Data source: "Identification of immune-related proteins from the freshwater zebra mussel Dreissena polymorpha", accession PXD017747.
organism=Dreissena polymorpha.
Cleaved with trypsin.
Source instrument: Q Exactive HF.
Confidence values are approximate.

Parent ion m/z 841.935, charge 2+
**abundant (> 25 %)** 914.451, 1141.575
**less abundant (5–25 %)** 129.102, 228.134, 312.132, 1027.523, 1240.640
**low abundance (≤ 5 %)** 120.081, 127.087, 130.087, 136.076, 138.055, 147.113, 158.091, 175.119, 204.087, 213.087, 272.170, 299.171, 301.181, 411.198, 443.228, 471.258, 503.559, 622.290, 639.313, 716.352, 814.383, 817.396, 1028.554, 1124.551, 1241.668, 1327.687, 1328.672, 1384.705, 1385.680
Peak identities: 158.09 -> y1-NH3 | 175.12 -> y1 | 228.13 -> b2 | 272.17 -> y2 | 299.17 -> b3 | 443.23 -> b5 | 471.26 -> y4 | 639.31 -> b7-NH3 | 716.35 -> y6 | 817.40 -> y7 | 914.45 -> y8 | 1027.52 -> y9 | 1124.55 -> y10-NH3 | 1141.58 -> y10 | 1240.64 -> y11 | 1327.69 -> y12 | 1384.71 -> y13
Potential peptides:
1. INAGSVNIPTNMQAPR	99%
Molecular formula: C70H119N23O23S | Share of listed intensity explained: 75% | Bonds covered: 12 of 15 | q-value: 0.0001 | Source protein: Calx-beta domain-containing protein (DPMN_106530, A0A9D4K552) | Location: 856-871 | Species: Dreissena polymorpha | Precursor neutral mass: 1681.855 Da